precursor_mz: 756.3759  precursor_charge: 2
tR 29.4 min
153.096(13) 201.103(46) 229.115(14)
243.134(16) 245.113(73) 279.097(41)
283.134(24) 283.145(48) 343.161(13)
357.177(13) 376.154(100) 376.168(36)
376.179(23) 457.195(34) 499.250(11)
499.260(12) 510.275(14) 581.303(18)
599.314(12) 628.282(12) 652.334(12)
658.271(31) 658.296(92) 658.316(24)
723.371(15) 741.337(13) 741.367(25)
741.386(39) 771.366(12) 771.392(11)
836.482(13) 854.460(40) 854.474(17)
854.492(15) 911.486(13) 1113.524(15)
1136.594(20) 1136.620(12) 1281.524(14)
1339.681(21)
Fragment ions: [(243.134, "b2"), (279.097, "y2"), (357.177, "internal GLDA"), (376.154, "y3"), (581.303, "b6-18"), (599.314, "b6"), (652.334, "b7-18"), (658.296, "y6"), (723.371, "b8-18"), (741.386, "b8"), (771.366, "y7"), (854.460, "b9"), (1136.594, "b12")]
Call: EIGLDAAALPGQPME
Probability correct: 90%
Formula: C65H106N16O23S | Cleavages seen: 6 of 14 | Source protein: Amino acid transporter heavy chain SLC3A2 (SLC3A2, P08195)

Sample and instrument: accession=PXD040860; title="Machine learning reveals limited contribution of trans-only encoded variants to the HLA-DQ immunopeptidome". Biological source: Homo sapiens. The sample: run type: fraction series; strain: IHW09090; material: HLA-homozygous B lymphoblastoid cells; medium: RPMI with 15% fetal bovine serum and sodium pyruvate; extract: HLA-DQ-bound peptides (SPVL3 antibody affinity eluate); fraction: RP-HPLC fraction 22. The peptides were measured without protease digestion. Which instrument? TripleTOF 5600.